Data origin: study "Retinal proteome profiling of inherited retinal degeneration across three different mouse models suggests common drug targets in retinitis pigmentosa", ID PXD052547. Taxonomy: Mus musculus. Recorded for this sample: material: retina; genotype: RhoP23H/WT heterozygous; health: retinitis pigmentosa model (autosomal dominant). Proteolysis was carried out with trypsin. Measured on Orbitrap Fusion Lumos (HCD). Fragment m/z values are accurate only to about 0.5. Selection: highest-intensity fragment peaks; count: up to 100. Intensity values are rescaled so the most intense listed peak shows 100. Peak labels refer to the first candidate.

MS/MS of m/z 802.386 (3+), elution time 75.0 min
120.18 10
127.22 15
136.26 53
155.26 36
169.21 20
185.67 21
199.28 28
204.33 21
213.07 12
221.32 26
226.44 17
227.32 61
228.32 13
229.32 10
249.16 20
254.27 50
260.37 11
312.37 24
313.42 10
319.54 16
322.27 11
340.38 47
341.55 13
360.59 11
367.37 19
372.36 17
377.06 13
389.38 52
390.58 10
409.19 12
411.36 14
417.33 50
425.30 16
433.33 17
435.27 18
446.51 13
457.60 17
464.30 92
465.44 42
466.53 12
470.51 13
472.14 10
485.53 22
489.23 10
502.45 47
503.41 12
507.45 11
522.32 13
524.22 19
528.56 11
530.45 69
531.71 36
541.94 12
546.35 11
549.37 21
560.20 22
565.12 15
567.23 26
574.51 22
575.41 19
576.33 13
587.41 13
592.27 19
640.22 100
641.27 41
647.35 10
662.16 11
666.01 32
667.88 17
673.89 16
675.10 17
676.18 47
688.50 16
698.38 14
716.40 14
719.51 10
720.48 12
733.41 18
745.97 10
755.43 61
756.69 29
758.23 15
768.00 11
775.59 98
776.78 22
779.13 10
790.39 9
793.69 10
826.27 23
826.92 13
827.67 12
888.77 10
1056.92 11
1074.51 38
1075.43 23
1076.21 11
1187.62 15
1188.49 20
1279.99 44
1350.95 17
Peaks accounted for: 120.18 (imm F), 136.26 (imm Y), 204.33 (y2), 249.16 (b2), 367.37 (y3), 409.19 (b3), 464.30 (y4), 470.51 (y8++), 567.23 (b5), 592.27 (y5), 640.22 (y11++), 733.41 (b13++), 755.43 (y6), 826.27 (y7)
Top hit: TFC(+57.02)GTPDYIAPEIIAYQPYGK as its M+1 isotope
P(correct): 30%